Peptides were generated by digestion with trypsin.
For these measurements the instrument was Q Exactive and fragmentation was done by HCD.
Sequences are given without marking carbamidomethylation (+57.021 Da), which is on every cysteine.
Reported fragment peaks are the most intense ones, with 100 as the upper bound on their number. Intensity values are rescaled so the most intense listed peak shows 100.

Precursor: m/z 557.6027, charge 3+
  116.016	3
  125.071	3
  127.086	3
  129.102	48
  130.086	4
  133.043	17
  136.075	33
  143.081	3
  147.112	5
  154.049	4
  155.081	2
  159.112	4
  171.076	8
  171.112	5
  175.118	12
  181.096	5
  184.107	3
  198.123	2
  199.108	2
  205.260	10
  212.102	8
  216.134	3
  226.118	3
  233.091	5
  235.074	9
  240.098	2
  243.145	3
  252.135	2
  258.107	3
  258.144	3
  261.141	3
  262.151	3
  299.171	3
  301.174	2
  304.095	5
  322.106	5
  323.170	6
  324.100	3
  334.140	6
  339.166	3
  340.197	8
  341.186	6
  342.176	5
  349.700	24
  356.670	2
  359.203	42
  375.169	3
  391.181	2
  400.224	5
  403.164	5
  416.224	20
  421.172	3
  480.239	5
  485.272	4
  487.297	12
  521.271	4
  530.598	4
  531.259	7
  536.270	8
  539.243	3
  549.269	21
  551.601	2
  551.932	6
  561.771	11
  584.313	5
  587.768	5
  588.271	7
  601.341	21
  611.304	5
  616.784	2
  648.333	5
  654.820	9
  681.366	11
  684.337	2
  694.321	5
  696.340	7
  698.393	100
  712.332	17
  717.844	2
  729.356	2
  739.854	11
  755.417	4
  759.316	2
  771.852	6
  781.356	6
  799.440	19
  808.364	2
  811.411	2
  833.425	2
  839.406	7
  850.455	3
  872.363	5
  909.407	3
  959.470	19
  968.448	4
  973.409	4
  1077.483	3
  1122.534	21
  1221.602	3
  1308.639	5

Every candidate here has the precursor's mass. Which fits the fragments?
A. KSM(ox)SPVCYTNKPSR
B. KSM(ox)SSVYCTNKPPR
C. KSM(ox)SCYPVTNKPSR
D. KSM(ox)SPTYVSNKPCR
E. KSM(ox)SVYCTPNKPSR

Candidate E, KSM(ox)SVYCTPNKPSR.

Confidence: very strong
Annotation: 133.043 is imm. C(cam), 136.075 is imm. Y, 175.118 is y1+, 184.107 is internal PN-CO, 198.123 is b2-H2O+, 199.108 is b2-NH3+, 212.102 is internal PN, 216.134 is b2+, 235.074 is internal SM(ox), 243.145 is internal NK, 262.151 is y2+, 299.171 is b3-CH4SO+, 301.174 is y5++, 304.095 is internal SM(ox)S-H2O, 322.106 is internal SM(ox)S, 324.100 is internal YC, 334.140 is internal M(ox)SV, 340.197 is internal PNK, 341.186 is y6-NH3++, 342.176 is y3-NH3+, 349.700 is y6++, 356.670 is b6++, 359.203 is y3+, 400.224 is y7++, 421.172 is internal SM(ox)SV, 480.239 is y8++, 485.272 is b5-CH4SO+, 487.297 is y4+, 521.271 is a5+, 531.259 is b5-H2O+, 536.270 is parent-CH4SO+++, 549.269 is b5+, 551.601 is parent-H2O+++, 551.932 is parent-NH3+++, 561.771 is y9++, 584.313 is y5-NH3+, 601.341 is y5+, 611.304 is y10++, 648.333 is b6-CH4SO+, 654.820 is y11++, 681.366 is y6-NH3+, 684.337 is a6+, 694.321 is b6-H2O+, 698.393 is y6+, 712.332 is b6+, 739.854 is y13-CH4SO++, 771.852 is y13++, 799.440 is y7+, 808.364 is b7-CH4SO+, 872.363 is b7+, 909.407 is b8-CH4SO+, 959.470 is y8+, 973.409 is b8+, 1122.534 is y9+, 1221.602 is y10+, 1308.639 is y11+